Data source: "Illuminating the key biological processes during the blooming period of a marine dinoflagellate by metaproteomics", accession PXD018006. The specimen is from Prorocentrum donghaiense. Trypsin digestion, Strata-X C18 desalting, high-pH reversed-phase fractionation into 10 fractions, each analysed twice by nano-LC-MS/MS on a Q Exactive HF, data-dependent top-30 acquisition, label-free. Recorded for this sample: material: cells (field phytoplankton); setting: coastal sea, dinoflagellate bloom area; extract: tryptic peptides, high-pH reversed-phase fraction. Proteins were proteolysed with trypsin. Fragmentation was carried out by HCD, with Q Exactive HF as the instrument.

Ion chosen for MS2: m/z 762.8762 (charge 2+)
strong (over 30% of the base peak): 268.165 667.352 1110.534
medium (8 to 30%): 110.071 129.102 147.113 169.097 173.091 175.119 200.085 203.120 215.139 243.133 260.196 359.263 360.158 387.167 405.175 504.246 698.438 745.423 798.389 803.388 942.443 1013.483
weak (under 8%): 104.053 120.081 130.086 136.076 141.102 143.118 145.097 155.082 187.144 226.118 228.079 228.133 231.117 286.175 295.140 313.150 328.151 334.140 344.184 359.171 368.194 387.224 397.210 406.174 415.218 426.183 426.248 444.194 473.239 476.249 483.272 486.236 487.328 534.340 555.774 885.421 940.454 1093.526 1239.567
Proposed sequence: ATLEPAGSMPSGPPGR
Chance of being right: 99%
Not ruled out: n/a
Modified residues: none
Formula: C64H105N19O22S
Precursor error: -1.6 ppm
Order not shown by the fragments: A1-T2, P10-S11, P13-G15
Marked peaks:
175.119,y1 +R
426.248,y4 +PPG
483.272,y5 +G
667.352,y7 +PS
798.389,y8 +M
885.421,y9 +S
942.443,y10 +G
1013.483,y11 +A
1110.534,y12 +P
555.774,y12 2+
1239.567,y13 +E
173.091,b2 +AT
286.175,b3 +L
415.218,b4 +E
155.082,b2-H2O
268.165,b3-H2O
397.210,b4-H2O
145.097,a2
387.224,a4
141.102,int. PA-CO
169.097,int. PA
187.144,int. TL-CO
215.139,int. TL
226.118,int. PAG
243.133,int. LE
313.150,int. PAGS
344.184,int. TLE
444.194,int. PAGSM
104.053,imm M